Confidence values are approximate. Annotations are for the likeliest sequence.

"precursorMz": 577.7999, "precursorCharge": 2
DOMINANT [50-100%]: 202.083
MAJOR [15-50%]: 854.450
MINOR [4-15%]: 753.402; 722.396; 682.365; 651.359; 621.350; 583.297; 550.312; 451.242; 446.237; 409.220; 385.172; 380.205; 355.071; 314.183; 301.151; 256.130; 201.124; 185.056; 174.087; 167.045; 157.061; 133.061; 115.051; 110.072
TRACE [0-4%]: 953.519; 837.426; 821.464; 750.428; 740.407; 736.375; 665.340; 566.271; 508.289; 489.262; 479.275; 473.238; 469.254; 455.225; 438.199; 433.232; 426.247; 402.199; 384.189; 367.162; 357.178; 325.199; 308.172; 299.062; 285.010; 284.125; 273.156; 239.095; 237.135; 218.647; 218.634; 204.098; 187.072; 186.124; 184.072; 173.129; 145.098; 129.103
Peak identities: H immonium at 110.072, y1-H2O at 115.051, y1 at 133.061, internal VT-CO at 173.129, a2 at 174.087, b2-H2O at 184.072, b2-NH3 at 185.056, y2-NH3 at 187.072, internal VT at 201.124, b2 at 202.083, y2 at 204.098, internal VH at 237.135, a3 at 273.156, b3-NH3 at 284.125, b3 at 301.151, internal AVH at 308.172, internal K(+114.04)A at 314.183, internal HK(+114.04) at 380.205, b4-H2O at 384.189, b4-NH3 at 385.172, b4 at 402.199, internal TAVH at 409.220, y3 at 446.237, internal HK(+114.04)A at 451.242, b5-H2O at 455.225, b5 at 473.238, internal VHK(+114.04) at 479.275, internal AVHK(+114.04) at 550.312, y4-NH3 at 566.271, y4 at 583.297, y5-NH3 at 665.340, y5 at 682.365, y6-NH3 at 736.375, y6 at 753.402, y7-NH3 at 837.426, y7 at 854.450, y8 at 953.519
Peptide call: SNVTAVHK(+114.04)AN
P(correct): 0.99
Modified residues: a diglycine remnant of ubiquitin on K8 | Molecular formula: C47H79N17O17 | Matched intensity: 76% | Bond coverage: 8 of 9 | Organism: Homo sapiens | Specificity: one end was not made by the enzyme

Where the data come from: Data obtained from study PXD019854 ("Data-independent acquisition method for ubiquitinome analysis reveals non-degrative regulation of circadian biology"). Sample from Homo sapiens. Sample conditions: strain: U2OS; material: cells; treatment: MG132 (proteasome inhibitor); dose: 10 µM; time: 4 h; medium: DMEM with 10% fetal bovine serum; extract: diGly (K-ε-GG) antibody enrichment; fraction: pool P1. Cleavage enzyme: trypsin. Recorded with HCD fragmentation (instrument: Q Exactive).